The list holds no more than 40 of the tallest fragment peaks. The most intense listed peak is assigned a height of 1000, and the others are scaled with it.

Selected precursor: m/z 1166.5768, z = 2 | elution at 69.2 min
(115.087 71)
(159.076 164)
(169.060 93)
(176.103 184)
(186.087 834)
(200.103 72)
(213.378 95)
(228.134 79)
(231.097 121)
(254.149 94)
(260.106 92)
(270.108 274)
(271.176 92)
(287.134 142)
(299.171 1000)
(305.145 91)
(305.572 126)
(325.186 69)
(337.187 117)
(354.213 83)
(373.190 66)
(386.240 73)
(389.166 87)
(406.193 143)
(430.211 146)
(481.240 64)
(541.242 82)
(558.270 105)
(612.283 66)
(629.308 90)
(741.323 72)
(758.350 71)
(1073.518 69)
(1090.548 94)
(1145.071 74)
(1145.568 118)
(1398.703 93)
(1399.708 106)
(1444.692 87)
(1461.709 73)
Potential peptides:
* ANLMQAEIEELRASLEQTER[Deamidated] (confidence 0.90)
Modifications: citrullination on R20; Precursor error: +0.6 ppm; Matched intensity: 78%; Cleavages seen: 12 of 19; Source protein: Myosin-4 (Myh4, Q5SX39); Order not fixed by the main ion series: A1-N2, E9-L11, A13-Q17
Identified fragments: 176.103 y1 +R[Deamidated], 305.145 y2 +E, 406.193 y3 +T, 1090.548 y9, 1461.709 y12 +EEL, 186.087 b2 +AN, 299.171 b3 +L, 430.211 b4 +M, 558.270 b5 +Q, 629.308 b6 +A, 758.350 b7 +E, 1398.703 b12, 159.076 y1-NH3, 287.134 y2-H2O, 389.166 y3-NH3, 1073.518 y9-NH3, 1444.692 y12-NH3, 169.060 b2-NH3, 541.242 b5-NH3, 612.283 b6-NH3, 741.323 b7-NH3, 271.176 a3, 200.103 int QA, 228.134 int NL, 231.097 int TE, 260.106 int MQ, 373.190 int LMQ, 1399.708 b12 isotope

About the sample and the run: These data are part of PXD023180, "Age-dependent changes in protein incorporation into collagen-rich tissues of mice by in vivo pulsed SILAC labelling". This one is from Mus musculus. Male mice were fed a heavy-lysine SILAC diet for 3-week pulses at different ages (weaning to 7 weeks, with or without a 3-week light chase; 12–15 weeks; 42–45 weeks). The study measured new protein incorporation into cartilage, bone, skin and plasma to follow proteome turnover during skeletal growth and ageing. Recorded for this sample: treatment: pulsed SILAC heavy lysine diet. Proteins were cut into peptides with trypsin. Fragmentation method: HCD.